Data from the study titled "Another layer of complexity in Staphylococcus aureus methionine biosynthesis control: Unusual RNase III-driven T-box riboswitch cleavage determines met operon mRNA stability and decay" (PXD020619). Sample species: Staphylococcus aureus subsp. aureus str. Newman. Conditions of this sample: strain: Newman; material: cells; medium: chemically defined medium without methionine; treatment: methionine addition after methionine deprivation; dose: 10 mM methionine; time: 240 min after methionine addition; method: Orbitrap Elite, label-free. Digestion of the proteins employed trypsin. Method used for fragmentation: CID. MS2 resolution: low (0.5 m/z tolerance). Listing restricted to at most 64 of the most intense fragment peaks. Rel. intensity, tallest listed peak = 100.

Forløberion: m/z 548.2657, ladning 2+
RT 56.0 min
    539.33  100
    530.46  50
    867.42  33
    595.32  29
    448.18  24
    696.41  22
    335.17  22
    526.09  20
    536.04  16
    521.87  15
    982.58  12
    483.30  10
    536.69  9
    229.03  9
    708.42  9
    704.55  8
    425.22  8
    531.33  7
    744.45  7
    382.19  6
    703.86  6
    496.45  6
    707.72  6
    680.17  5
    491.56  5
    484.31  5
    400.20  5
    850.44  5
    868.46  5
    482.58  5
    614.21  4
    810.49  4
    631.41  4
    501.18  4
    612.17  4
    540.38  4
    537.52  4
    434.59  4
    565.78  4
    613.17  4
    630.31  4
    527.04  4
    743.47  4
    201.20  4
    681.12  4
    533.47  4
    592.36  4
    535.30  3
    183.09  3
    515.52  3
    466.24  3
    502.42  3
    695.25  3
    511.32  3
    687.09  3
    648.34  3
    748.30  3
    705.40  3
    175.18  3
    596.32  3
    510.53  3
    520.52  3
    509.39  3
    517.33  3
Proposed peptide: IDGNTFIC[Carbamidomethyl]R [low]; or IDGNTFLC[Carbamidomethyl]R [low]
These differ only by I and L, which have the same mass.
Measured neutral mass: 1094.517 Da
Fragment assignments for the leading candidate: y1 175.18 | a2 201.20 | b2 229.03 | y2 335.17 | b4-H2O 382.19 | b4 400.20 | y3 448.18 | b5 501.18 | prec-H2O++ 539.33 | y4 595.32 | y4 M+1 596.32 | b6-H2O 630.31 | b6 648.34 | y5 696.41 | b7-H2O 743.47 | b7-NH3 744.45 | y6 810.49 | y7-NH3 850.44 | y7 867.42 | y7 M+1 868.46 | y8 982.58